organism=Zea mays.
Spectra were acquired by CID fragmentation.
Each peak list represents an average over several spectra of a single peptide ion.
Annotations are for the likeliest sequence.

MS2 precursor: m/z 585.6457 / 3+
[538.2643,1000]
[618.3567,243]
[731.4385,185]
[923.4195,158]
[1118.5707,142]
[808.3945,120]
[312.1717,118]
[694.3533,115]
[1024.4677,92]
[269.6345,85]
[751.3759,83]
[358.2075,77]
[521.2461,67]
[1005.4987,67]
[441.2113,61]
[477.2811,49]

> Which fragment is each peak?
312.17 [y2] | 441.21 [y3] | 538.26 [y4] | 269.63 [y4++] | 694.35 [y6] | 751.38 [y7] | 808.39 [y8] | 923.42 [y9] | 1024.47 [y10] | 358.21 [b3] | 618.36 [b5] | 731.44 [b6] | 1118.57 [b11]

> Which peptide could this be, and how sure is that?
IPFLFLTN[Deamidated]GGGVPEHR (0.99)

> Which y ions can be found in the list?
y2, y3, y4, y6, y7, y8, y9 and y10.

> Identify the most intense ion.
Peak at m/z 538.2643, assigned y4: the last 4 residues (PEHR), charge 1+.